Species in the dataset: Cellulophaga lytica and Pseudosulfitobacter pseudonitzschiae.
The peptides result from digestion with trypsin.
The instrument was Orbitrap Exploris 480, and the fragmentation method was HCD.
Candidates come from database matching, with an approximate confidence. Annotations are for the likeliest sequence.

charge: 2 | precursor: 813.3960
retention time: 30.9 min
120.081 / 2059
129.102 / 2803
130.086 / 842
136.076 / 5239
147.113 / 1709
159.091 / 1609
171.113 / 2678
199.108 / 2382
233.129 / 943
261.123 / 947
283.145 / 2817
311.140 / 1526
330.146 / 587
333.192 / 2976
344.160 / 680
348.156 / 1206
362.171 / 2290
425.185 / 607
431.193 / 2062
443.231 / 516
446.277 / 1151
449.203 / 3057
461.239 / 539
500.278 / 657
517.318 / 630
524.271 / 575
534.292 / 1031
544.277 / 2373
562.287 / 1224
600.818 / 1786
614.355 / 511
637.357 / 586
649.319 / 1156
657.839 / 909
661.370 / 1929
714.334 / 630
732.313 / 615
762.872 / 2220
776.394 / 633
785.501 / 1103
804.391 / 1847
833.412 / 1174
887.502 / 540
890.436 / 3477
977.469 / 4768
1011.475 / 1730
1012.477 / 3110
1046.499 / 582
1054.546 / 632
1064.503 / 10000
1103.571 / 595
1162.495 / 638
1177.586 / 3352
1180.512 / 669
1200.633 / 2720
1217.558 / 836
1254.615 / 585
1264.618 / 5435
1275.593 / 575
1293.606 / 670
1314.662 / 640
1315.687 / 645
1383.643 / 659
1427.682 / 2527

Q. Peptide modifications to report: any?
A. No reportable modification.

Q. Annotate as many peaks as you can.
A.
m/z 147.113: y1
m/z 333.192: y2
m/z 446.277: y3
m/z 517.318: y4
m/z 661.370: y6
m/z 776.394: y7
m/z 833.412: y8
m/z 890.436: y9
m/z 977.469: y10
m/z 1064.503: y11
m/z 1177.586: y12
m/z 1264.618: y13
m/z 1427.682: y14
m/z 762.872: y15++
m/z 199.108: b2
m/z 362.171: b3
m/z 449.203: b4
m/z 562.287: b5
m/z 649.319: b6
m/z 1180.512: b13
m/z 1293.606: b14
m/z 129.102: y1-H2O
m/z 130.086: y1-NH3
m/z 1046.499: y11-H2O
m/z 344.160: b3-H2O
m/z 431.193: b4-H2O
m/z 544.277: b5-H2O
m/z 1162.495: b13-H2O
m/z 1275.593: b14-H2O
m/z 171.113: a2
m/z 534.292: a5
m/z 804.391: prec-H2O++
m/z 233.129: internal-PY-CO
m/z 261.123: internal-PY
m/z 330.146: internal-PYS-H2O
m/z 348.156: internal-PYS
m/z 461.239: internal-PYSL
m/z 136.076: imm. Y
m/z 159.091: imm. W

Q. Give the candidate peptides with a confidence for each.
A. TPYSLSSGGDGSALWK
Probability correct: 0.99